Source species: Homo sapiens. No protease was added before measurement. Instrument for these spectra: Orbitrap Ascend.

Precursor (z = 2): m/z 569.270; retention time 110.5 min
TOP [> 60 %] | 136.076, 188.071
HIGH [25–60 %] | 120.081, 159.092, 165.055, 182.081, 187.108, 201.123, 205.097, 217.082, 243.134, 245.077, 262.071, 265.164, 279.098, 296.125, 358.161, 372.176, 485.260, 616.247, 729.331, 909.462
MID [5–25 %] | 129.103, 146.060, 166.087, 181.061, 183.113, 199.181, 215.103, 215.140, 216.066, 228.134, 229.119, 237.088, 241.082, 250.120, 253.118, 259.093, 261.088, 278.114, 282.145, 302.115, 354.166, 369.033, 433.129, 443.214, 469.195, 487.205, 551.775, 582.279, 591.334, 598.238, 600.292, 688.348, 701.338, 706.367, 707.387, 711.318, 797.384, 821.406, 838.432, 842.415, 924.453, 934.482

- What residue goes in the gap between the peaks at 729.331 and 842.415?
  The gap is 113.084, which matches leucine or isoleucine (L/I), residue mass 113.084.

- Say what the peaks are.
  y1 +Y 182.08, y2 +N 296.13, b2 +DE 245.08, b3 +L 358.16, b4 +E 487.21, b5 +E 616.25, b6 +L 729.33, b7 +I 842.42, y2-H2O 278.11, y2-NH3 279.10, b4-H2O 469.20, b5-H2O 598.24, b6-H2O 711.32, a2 217.08, a6 701.34, int ELE-H2O 354.17, int ELE 372.18, int LEEL 485.26, Imm-Y 136.08

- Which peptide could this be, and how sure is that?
  - DELEELINY | secure, 99%

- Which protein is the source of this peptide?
  Clathrin heavy chain 1 (CLTC, Q00610), residues 1281 to 1289.

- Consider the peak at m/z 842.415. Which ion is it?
  The ion b7 gives the peak at m/z 842.415; it corresponds to the first 7 residues (DELEELI), charge 1+.

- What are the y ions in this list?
  y1 and y2.

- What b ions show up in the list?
  b2, b3, b4, b5, b6 and b7.